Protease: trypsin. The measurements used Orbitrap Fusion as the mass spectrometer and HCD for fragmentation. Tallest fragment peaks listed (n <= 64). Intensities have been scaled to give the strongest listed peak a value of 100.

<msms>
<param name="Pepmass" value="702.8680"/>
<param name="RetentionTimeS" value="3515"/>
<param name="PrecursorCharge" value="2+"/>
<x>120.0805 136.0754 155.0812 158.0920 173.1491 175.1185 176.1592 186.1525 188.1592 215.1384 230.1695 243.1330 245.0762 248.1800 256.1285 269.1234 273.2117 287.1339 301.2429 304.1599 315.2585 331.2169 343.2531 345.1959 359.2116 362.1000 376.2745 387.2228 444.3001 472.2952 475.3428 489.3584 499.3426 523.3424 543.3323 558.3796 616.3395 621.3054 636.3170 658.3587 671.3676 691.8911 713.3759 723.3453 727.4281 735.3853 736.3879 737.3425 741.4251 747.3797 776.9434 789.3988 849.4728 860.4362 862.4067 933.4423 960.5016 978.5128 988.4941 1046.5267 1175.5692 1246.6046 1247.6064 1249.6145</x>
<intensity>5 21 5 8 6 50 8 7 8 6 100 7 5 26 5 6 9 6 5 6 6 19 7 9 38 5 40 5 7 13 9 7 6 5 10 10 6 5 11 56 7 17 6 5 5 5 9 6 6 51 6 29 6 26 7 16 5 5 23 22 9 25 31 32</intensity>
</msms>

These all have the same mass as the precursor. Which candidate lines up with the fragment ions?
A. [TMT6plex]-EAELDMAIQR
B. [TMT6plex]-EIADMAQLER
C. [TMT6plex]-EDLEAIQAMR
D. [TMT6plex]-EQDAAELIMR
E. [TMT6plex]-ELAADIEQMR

Option B.

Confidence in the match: firm, 99%
Fragment ions: 158.0920 -> y1-NH3, 175.1185 -> y1, 215.1384 -> int. LE-CO, 230.1695 -> intact tag, 243.1330 -> int. LE, 287.1339 -> y2-NH3, 304.1599 -> y2, 331.2169 -> a1, 359.2116 -> b1, 444.3001 -> a2, 472.2952 -> b2, 543.3323 -> b3, 616.3395 -> y5, 658.3587 -> b4, 747.3797 -> y6, 789.3988 -> b5, 860.4362 -> b6, 862.4067 -> y7, 933.4423 -> y8, 960.5016 -> a7, 988.4941 -> b7, 1046.5267 -> y9